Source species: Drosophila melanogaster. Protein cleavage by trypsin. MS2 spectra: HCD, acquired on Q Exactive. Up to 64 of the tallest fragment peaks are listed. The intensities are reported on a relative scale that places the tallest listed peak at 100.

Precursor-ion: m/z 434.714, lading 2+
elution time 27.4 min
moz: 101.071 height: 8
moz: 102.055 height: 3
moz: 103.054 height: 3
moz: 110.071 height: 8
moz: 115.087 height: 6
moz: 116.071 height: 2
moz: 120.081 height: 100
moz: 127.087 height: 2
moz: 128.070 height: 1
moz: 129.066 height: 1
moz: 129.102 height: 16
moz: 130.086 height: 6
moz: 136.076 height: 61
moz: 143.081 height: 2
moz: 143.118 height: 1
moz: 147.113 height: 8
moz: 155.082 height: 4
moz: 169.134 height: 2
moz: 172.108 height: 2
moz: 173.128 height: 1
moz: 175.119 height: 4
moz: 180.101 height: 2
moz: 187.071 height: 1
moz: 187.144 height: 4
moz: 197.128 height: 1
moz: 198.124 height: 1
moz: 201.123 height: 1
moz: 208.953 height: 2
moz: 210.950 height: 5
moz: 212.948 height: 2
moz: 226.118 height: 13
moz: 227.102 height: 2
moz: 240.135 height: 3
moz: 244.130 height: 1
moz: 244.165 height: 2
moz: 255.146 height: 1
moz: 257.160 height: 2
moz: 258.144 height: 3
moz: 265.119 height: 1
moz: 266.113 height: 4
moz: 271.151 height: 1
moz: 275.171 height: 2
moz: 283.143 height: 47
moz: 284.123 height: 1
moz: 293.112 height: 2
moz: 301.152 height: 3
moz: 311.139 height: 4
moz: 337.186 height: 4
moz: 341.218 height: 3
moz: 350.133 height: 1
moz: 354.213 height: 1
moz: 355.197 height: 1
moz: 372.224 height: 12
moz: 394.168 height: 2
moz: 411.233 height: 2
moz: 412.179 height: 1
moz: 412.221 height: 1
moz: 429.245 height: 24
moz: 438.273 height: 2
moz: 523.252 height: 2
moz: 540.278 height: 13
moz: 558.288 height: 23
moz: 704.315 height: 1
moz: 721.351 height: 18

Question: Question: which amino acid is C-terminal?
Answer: Lysine, i.e. K.

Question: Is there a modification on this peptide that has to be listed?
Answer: None.

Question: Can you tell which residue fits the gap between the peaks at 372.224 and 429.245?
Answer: The difference is 57.021, which corresponds to glycine (G), residue mass 57.021.

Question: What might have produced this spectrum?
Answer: FYEGPQK, secure

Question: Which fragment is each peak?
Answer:
147.113: y1
275.171: y2
372.224: y3
429.245: y4
558.288: y5
721.351: y6
311.139: b2
129.102: y1-H2O
130.086: y1-NH3
257.160: y2-H2O
258.144: y2-NH3
354.213: y3-H2O
355.197: y3-NH3
411.233: y4-H2O
412.221: y4-NH3
540.278: y5-H2O
283.143: a2
127.087: GP-CO internal
155.082: GP internal
187.071: EG internal
198.124: PQ-CO internal
226.118: PQ internal
265.119: YE-CO internal
266.113: EGP-H2O internal
284.123: EGP internal
293.112: YE internal
350.133: YEG internal
412.179: EGPQ internal
101.071: Q immonium
102.055: E immonium
120.081: F immonium
136.076: Y immonium

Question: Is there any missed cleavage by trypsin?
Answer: No missed sites.

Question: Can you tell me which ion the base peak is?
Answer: m/z 120.081: F immonium, the immonium ion of phenylalanine.